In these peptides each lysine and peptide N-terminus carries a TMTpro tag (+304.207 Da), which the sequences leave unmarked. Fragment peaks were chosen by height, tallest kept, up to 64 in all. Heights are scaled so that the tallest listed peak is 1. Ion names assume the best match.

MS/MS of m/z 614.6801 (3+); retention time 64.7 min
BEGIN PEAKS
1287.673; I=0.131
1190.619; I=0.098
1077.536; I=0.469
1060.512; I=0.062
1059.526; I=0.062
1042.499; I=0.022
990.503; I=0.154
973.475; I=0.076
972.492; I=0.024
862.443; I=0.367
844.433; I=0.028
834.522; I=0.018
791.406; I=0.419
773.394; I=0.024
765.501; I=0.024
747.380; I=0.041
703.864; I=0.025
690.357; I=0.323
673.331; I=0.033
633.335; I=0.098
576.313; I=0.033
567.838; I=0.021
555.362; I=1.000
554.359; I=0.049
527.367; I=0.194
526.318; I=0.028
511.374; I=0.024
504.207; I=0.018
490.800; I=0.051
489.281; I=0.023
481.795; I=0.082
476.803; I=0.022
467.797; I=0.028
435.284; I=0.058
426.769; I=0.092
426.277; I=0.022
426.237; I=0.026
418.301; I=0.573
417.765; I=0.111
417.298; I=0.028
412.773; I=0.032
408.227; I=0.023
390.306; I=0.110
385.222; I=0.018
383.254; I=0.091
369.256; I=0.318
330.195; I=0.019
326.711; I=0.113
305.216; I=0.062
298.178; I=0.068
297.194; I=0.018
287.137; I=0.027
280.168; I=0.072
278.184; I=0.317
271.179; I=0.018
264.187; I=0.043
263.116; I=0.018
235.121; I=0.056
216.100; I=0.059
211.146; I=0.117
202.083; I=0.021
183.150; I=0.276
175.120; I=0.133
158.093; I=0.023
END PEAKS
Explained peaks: 175.120 -> y1 +R; 489.281 -> y4 +SNI; 576.313 -> y5 +S; 633.335 -> y6 +G; 690.357 -> y7 +G; 791.406 -> y8 +T; 862.443 -> y9 +A; 990.503 -> y10 +Q; 1077.536 -> y11 +S; 1190.619 -> y12 +L; 1287.673 -> y13 +P; 418.301 -> b1 +I; 555.362 -> b2 +H; 278.184 -> b2 2+; 326.711 -> b3 2+ +P; 765.501 -> b4 +L; 383.254 -> b4 2+; 426.769 -> b5 2+ +S; 490.800 -> b6 2+ +Q; 526.318 -> b7 2+ +A; 158.093 -> y1-NH3; 271.179 -> y2-NH3; 385.222 -> y3-NH3; 673.331 -> y7-NH3; 773.394 -> y8-H2O; 844.433 -> y9-H2O; 972.492 -> y10-H2O; 973.475 -> y10-NH3; 1059.526 -> y11-H2O; 1060.512 -> y11-NH3; 703.864 -> y14-H2O 2+; 834.522 -> b5-H2O; 417.765 -> b5-H2O 2+; 481.795 -> b6-H2O 2+; 567.838 -> b8-H2O 2+; 390.306 -> a1; 527.367 -> a2; 183.150 -> internal-PL-CO; 202.083 -> internal-SN; 211.146 -> internal-PL; 216.100 -> internal-SQ; 235.121 -> internal-HP; 280.168 -> internal-PLS-H2O; 287.137 -> internal-SQA; 298.178 -> internal-PLS; 426.237 -> internal-PLSQ; 305.216 -> whole tag
Proposed peptide: IHPLSQATGGSSNIR, probability 0.99
Chemical formula: C72[13C]7H133N23[15N]2O25 | Precursor error: +5.7 ppm | Matched intensity: 89% | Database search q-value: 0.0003 | Protein match: Cyclin-dependent kinase-like 5 (Cdkl5, Q3UTQ8) | Location: 876-890 | Species: Mus musculus | Observed mass: 1841.018 Da

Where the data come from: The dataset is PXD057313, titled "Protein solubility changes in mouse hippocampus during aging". This one is from Mus musculus. Recorded for this sample: run type: fraction series; material: hippocampus; fraction: 1. Proteins were proteolysed with trypsin. Precursors were fragmented using HCD; instrument: Orbitrap Exploris 480.